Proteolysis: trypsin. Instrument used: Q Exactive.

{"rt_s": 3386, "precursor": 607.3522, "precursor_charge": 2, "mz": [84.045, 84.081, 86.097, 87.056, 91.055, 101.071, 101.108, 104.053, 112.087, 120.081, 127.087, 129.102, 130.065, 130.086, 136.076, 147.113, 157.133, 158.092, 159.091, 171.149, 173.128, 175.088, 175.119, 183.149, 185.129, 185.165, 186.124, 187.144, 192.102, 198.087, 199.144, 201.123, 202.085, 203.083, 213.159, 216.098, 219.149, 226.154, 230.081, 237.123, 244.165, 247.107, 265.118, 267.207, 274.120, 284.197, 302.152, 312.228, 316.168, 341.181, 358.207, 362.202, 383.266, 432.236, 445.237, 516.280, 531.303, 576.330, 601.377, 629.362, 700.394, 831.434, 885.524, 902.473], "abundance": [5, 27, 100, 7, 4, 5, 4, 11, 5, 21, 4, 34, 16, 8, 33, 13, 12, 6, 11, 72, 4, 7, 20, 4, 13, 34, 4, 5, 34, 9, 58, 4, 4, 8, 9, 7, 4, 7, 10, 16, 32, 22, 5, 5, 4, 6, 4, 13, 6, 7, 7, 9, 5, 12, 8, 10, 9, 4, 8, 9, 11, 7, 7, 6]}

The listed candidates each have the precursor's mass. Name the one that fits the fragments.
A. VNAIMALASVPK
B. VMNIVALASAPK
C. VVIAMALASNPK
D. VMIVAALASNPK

Candidate C, VVIAMALASNPK.

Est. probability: 0.99
Interpreted peaks:
* 147.11 = y(1)
* 244.17 = y(2)
* 358.21 = y(3)
* 445.24 = y(4)
* 516.28 = y(5)
* 629.36 = y(6)
* 700.39 = y(7)
* 831.43 = y(8)
* 902.47 = y(9)
* 199.14 = b(2)
* 312.23 = b(3)
* 383.27 = b(4)
* 129.10 = y(1)-H2O
* 130.09 = y(1)-NH3
* 226.15 = y(2)-H2O
* 341.18 = y(3)-NH3
* 171.15 = a(2)
* 157.13 = int IA-CO
* 175.09 = int AM-CO
* 185.13 = int IA
* 185.17 = int VI-CO
* 203.08 = int AM
* 213.16 = int VI
* 274.12 = int AMA
* 284.20 = int VIA
* 316.17 = int IAM
* 84.08 = imm(K-NH3)
* 86.10 = imm(L/I)
* 87.06 = imm(N)
* 101.11 = imm(K)
* 104.05 = imm(M)